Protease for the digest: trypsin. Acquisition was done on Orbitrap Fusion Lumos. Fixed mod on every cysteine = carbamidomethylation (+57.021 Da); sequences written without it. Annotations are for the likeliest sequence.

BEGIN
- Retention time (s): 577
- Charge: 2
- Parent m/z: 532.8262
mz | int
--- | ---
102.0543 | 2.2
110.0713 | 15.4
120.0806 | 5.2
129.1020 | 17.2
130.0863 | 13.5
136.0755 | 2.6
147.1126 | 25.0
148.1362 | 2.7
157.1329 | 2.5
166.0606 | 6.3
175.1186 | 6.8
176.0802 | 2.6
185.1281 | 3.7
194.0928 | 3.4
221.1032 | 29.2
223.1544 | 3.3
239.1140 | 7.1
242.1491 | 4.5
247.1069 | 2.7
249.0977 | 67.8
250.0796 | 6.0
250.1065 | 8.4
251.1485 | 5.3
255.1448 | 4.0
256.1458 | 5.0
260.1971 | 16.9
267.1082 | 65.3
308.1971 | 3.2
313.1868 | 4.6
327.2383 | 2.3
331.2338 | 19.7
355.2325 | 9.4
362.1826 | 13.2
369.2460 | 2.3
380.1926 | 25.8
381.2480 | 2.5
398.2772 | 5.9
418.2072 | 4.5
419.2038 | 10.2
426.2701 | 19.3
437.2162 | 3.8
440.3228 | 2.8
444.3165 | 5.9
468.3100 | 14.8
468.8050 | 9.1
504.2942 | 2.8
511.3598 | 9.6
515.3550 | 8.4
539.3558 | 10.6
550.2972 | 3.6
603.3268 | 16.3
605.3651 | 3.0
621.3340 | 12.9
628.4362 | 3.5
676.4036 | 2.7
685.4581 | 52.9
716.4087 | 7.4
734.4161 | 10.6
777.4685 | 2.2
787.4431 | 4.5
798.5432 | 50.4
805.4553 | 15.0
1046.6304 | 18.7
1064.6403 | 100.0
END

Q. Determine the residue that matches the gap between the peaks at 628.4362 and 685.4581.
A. The gap comes to 57.0219. The residue that fits is glycine (G), residue mass 57.0215.

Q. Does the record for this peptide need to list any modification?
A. None to report.

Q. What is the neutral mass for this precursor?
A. (m/z − 1.00728) × 2 = 1063.638 Da.

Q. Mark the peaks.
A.
precursor+ 1064.6403
b2-H2O+ 249.0977
b2+ 267.1082
y7+ 685.4581
y8+ 798.5432
b3+ 380.1926
y1+ 147.1126
y3+ 331.2338
y1-H2O+ 129.1020
y2+ 260.1971
b6-H2O+ 603.3268
imm. H 110.0713
b8+ 805.4553
y1-NH3+ 130.0863
b3-H2O+ 362.1826
b6+ 621.3340
b7+ 734.4161
b4-H2O+ 419.2038
internal-LGLA 355.2325
y5+ 515.3550
b7-H2O+ 716.4087
a2+ 239.1140
y4+ 444.3165
internal-HL 251.1485
b8-H2O+ 787.4431
internal-GLA 242.1491
b4+ 437.2162
internal-LA 185.1281
b5+ 550.2972
y6+ 628.4362
internal-HL-CO 223.1544
internal-LA-CO 157.1329
internal-LALA 369.2460
a1+ 102.0543

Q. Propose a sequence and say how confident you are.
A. EHLGLALALK
Estimated confidence: confident
Alternative assignments: none close

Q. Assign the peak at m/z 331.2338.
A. m/z 331.2338, ion y3+, the last 3 residues (ALK), charge 1+.